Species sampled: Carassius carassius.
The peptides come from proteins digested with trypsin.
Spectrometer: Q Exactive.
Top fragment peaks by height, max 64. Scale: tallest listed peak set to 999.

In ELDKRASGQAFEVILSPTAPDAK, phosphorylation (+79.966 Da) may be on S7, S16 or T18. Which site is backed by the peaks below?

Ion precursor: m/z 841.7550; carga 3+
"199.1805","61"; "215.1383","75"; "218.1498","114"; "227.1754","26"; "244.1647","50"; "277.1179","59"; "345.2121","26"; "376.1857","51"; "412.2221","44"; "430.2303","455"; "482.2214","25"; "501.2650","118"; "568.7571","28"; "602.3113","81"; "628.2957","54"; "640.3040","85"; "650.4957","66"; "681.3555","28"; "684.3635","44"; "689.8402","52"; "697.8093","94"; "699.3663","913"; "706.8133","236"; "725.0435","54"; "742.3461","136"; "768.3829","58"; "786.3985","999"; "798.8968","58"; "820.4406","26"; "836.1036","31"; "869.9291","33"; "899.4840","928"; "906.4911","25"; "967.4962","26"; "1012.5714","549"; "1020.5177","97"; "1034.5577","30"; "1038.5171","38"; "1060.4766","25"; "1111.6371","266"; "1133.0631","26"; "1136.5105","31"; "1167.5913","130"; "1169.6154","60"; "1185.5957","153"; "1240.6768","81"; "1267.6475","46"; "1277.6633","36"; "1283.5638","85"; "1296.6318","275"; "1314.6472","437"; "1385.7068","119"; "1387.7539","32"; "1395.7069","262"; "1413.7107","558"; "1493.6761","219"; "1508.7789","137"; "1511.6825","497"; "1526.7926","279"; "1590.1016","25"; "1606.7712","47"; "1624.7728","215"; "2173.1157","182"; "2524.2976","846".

Modification at S7 explains y8 at 786.3985, y9 at 899.4840 and y10 at 1012.5714; modification at S16 does not. Take y7 at 699.3663, y8 at 786.3985 and y9 at 899.4840: this evidence fits S7 and not T18. With the modification at S7, the peptide reads ELDKRAS(+79.97)GQAFEVILSPTAPDAK.

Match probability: 0.99
Assigned peaks: 218.1498 -> y2 | 430.2303 -> y4 | 501.2650 -> y5 | 602.3113 -> y6 | 699.3663 -> y7 | 786.3985 -> y8 | 899.4840 -> y9 | 1012.5714 -> y10 | 1111.6371 -> y11 | 1240.6768 -> y12 | 1387.7539 -> y13 | 1136.5105 -> b10 | 568.7571 -> b10++ | 1283.5638 -> b11 | 706.8133 -> b12++ | 1511.6825 -> b13 | 1624.7728 -> b14 | 412.2221 -> y4-H2O | 681.3555 -> y7-H2O | 768.3829 -> y8-H2O | 1034.5577 -> y20-H3PO4++ | 967.4962 -> b9-H3PO4 | 1185.5957 -> b11-H3PO4 | 1314.6472 -> b12-H3PO4 | 697.8093 -> b12-H2O++ | 1413.7107 -> b13-H3PO4 | 1493.6761 -> b13-H2O | 1526.7926 -> b14-H3PO4 | 1606.7712 -> b14-H2O | 820.4406 -> b15-H3PO4++ | 215.1383 -> a2 | 199.1805 -> internal-IL-CO | 227.1754 -> internal-IL | 277.1179 -> internal-FE | 376.1857 -> internal-FEV | 482.2214 -> internal-PTAPD